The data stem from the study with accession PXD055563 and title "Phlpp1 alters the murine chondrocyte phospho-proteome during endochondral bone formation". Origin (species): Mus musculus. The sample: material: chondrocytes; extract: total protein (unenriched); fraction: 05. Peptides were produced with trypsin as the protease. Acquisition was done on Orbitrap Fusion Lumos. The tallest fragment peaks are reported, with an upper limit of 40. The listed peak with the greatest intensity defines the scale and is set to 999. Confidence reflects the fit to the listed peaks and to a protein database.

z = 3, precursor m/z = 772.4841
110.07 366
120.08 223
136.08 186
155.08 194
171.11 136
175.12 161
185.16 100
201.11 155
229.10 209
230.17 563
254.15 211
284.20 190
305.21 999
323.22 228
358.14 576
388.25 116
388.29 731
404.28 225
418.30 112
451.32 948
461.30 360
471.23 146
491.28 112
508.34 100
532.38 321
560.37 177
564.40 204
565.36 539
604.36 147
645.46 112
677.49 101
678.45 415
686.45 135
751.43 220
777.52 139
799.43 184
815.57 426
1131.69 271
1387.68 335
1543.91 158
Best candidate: VAIVK[+304.2071]PGVPMEIVLNK[+304.2071]
Confidence in the match: 90%
Formula: C95[13C]14H189N21[15N]4O26S; Monoisotopic mass: 2314.4307 Da; Precursor error: -0.1 ppm; Bonds covered: 7 of 15; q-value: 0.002; Protein: Hypoxia up-regulated protein 1 (Hyou1, Q9JKR6); Protein positions: 47-62; Residues whose order the peaks leave open: V1-A2, V4-K5, P6-I12
Annotated peaks:
305.21 intact tag
451.32 y_1
358.14 internal PME
565.36 y_2
815.57 b_5
678.45 y_3
254.15 internal PGV
284.20 b_3
471.23 internal PMEI
777.52 y_4
171.11 b_2
686.45 internal VK[+304.2071]PG
645.46 internal IVK[+304.2071]